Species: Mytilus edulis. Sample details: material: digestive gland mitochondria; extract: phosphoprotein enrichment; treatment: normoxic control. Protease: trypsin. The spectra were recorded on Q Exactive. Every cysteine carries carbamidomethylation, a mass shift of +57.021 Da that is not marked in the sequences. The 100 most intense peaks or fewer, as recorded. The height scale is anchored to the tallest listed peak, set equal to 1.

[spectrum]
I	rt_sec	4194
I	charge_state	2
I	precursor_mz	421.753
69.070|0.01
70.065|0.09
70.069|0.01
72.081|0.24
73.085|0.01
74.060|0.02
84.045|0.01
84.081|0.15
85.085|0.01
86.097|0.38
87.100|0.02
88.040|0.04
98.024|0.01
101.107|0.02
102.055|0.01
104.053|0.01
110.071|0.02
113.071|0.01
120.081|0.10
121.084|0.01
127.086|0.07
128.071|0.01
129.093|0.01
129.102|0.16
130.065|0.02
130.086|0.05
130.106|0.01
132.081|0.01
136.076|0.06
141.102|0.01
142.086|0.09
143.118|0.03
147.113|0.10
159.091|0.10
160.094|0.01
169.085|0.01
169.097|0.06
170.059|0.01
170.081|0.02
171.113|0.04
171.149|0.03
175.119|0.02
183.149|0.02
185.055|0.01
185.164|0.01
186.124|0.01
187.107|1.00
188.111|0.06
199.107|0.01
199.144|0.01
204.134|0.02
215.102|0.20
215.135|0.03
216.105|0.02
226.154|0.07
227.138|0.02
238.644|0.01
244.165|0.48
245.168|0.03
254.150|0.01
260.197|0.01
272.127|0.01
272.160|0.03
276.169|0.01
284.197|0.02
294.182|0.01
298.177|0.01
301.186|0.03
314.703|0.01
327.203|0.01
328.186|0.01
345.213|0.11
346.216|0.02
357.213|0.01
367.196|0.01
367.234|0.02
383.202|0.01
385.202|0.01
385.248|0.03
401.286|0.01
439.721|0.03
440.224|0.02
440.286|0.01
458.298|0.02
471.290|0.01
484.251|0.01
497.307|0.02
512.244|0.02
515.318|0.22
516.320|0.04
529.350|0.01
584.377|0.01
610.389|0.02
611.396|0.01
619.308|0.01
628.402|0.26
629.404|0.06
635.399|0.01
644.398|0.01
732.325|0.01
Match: DVLGITPK
Assignment confidence: near certain, 99%
PTMs: none | Chemical formula: C38H67N9O12 | Explained intensity: 80% | Organism: Mytilus edulis | Order not shown by the fragments: D1-V2
Annotated peaks: 70.065 = P immonium, 72.081 = V immonium, 73.085 = V immonium isotope, 74.060 = T immonium, 84.081 = K-NH3 immonium, 85.085 = K-NH3 immonium isotope, 86.097 = L/I immonium, 87.100 = L/I immonium isotope, 88.040 = a(1), 101.107 = K immonium, 129.102 = y(1)-H2O, 130.086 = y(1)-NH3, 130.106 = y(1)-H2O isotope, 143.118 = internal-LG-CO, 147.113 = y(1), 171.113 = internal-LG, 187.107 = a(2), 188.111 = a(2) isotope, 199.107 = internal-TP, 215.102 = b(2), 216.105 = b(2) isotope, 226.154 = y(2)-H2O, 227.138 = y(2)-NH3, 244.165 = y(2), 245.168 = y(2) isotope, 254.150 = internal-GIT-H2O, 272.160 = internal-GIT, 284.197 = internal-LGI, 314.703 = y(6)++, 327.203 = y(3)-H2O, 328.186 = b(3), 345.213 = y(3), 346.216 = y(3) isotope, 367.196 = b(4)-H2O, 440.286 = y(4)-H2O, 458.298 = y(4), 497.307 = y(5)-H2O, 515.318 = y(5), 516.320 = y(5) isotope, 610.389 = y(6)-H2O, 611.396 = y(6)-H2O isotope, 628.402 = y(6), 629.404 = y(6) isotope